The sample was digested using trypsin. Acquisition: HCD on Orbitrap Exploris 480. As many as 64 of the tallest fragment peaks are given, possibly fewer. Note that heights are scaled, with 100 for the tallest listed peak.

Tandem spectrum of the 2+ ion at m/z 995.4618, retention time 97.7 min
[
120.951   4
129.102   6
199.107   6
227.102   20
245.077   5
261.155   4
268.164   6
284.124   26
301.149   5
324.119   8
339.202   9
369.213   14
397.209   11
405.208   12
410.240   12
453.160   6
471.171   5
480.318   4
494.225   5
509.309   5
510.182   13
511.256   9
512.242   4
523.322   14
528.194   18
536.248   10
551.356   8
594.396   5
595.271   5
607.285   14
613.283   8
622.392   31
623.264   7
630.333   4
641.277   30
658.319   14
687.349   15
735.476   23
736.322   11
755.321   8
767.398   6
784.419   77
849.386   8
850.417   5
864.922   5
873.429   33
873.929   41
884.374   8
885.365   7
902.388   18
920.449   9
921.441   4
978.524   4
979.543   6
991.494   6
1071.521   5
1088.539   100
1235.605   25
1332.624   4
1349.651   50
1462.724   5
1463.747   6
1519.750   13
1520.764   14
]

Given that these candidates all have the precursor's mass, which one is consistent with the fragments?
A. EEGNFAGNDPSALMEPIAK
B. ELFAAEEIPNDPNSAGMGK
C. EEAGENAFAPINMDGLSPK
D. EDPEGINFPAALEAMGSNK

EDPEGINFPAALEAMGSNK, candidate D. Matched b and y ions by option: 0 for A, 0 for B, 0 for C and 19 for D.

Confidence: 0.99
Ion assignments: {"129.102": "y1-18", "199.107": "int PE-28", "227.102": "int PE", "245.077": "b2", "261.155": "y2", "284.124": "int PEG", "324.119": "b3-18", "397.209": "int PEGI", "405.208": "y4", "453.160": "b4-18", "471.171": "b4", "510.182": "b5-18", "528.194": "b5", "536.248": "y5", "607.285": "y6", "613.283": "a6", "623.264": "b6-18", "641.277": "b6", "658.319": "int PEGINF", "736.322": "y7", "755.321": "b7", "864.922": "y17-17^2", "873.429": "y17^2", "873.929": "y17^2 isotope", "884.374": "b8-18", "885.365": "b8-17", "902.388": "b8", "920.449": "y9", "991.494": "y10", "1071.521": "y11-17", "1088.539": "y11", "1235.605": "y12", "1332.624": "y13-17", "1349.651": "y13", "1462.724": "y14", "1519.750": "y15", "1520.764": "y15 isotope"}